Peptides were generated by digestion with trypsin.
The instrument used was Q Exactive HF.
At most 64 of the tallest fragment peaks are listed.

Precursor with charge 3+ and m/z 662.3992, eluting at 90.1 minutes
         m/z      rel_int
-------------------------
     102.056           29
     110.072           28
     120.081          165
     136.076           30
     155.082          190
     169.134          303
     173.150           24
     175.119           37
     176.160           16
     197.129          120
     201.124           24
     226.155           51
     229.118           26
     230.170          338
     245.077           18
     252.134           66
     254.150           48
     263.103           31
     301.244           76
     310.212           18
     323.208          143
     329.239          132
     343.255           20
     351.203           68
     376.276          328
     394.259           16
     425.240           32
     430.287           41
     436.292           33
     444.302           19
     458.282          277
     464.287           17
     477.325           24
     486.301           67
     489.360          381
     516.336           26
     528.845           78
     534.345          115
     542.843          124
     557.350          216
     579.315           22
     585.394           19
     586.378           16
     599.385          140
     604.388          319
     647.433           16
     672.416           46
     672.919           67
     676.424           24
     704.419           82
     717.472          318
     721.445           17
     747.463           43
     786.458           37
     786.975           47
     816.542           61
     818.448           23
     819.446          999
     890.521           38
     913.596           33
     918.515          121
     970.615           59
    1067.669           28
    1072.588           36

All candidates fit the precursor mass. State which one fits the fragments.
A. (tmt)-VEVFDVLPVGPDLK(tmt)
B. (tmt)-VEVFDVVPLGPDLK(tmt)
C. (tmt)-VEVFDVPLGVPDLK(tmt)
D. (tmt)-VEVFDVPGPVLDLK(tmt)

The answer is D. Count the b and y ions that match: 11 for A, 11 for B, 12 for C and 15 for D.

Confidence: near certain, 99%
Annotation:
376.276: y1
489.360: y2
604.388: y3
717.472: y4
816.542: y5
913.596: y6
970.615: y7
1067.669: y8
329.239: b1
458.282: b2
557.350: b3
704.419: b4
819.446: b5
918.515: b6
1072.588: b8
586.378: y3-H2O
301.244: a1
430.287: a2
676.424: a4
890.521: a6
155.082: int(PG)
169.134: int(VP-CO)
197.129: int(VP)
201.124: int(EV-CO)
229.118: int(EV)
252.134: int(PGP)
254.150: int(VPG)
263.103: int(FD)
310.212: int(PVL)
351.203: int(VPGP)
425.240: int(PVLD)
464.287: int(PGPVL)
579.315: int(PGPVLD)
102.056: imm. E
120.081: imm. F
230.170: cleaved tag